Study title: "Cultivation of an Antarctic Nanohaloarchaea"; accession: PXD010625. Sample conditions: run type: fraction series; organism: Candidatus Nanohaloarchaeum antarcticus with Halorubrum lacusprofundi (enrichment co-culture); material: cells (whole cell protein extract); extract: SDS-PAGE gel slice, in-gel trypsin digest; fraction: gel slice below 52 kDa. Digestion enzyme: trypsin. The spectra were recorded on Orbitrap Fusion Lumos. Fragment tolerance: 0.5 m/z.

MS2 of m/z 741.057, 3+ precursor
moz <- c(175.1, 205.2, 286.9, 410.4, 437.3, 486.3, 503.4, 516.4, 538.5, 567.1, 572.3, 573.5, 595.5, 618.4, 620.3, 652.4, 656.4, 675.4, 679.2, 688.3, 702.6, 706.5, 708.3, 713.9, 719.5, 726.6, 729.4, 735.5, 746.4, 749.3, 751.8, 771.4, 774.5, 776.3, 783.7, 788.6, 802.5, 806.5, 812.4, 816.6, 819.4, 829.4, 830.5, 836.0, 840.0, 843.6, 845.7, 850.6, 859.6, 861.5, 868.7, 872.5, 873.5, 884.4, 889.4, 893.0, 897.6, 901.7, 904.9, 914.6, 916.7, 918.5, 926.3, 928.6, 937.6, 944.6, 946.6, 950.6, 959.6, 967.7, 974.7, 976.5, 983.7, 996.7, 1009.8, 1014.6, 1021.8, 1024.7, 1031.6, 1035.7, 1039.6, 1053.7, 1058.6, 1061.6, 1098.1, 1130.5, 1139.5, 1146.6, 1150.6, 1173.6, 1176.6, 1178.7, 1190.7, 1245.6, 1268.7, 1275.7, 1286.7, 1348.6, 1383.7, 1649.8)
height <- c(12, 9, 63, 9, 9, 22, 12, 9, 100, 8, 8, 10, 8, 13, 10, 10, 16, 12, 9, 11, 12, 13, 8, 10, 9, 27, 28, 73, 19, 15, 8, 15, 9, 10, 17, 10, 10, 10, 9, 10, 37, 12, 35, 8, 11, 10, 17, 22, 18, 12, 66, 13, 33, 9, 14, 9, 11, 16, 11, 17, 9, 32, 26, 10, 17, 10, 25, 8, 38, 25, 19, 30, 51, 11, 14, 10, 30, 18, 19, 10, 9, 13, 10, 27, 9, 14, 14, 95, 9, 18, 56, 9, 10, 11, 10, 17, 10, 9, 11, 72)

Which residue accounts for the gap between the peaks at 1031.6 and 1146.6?
The two peaks differ by 115.0; this matches aspartate (D), residue mass 115.0.

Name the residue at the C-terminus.
It is arginine (R).

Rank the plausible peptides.
VRDDGLYVLDVSTTDQRIR (99%)

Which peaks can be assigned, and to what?
y1 = 175.1; y4 = 572.3; y4 2+ = 286.9; y6 = 788.6; y8 = 976.5; y9 2+ = 538.5; y10 = 1190.7; y11 2+ = 652.4; y13 2+ = 783.7; y14 2+ = 840.0; y15 2+ = 868.7; y16 2+ = 926.3; y17 2+ = 983.7; y18 2+ = 1061.6; b4 = 486.3; b6 = 656.4; b7 = 819.4; b7 2+ = 410.4; b8 = 918.5; b9 = 1031.6; b9 2+ = 516.4; b10 = 1146.6; b11 = 1245.6; b15 = 1649.8; b17 2+ = 967.7; y6-NH3 = 771.4; y7-NH3 = 872.5; y9-NH3 = 1058.6; y10-NH3 = 1173.6; y11-NH3 = 1286.7; b7-NH3 = 802.5; b15-H2O 2+ = 816.6; prec-H2O 3+ = 735.5

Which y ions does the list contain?
y1, y4, y6, y8, y9, y10, y11, y13, y14, y15, y16, y17 and y18.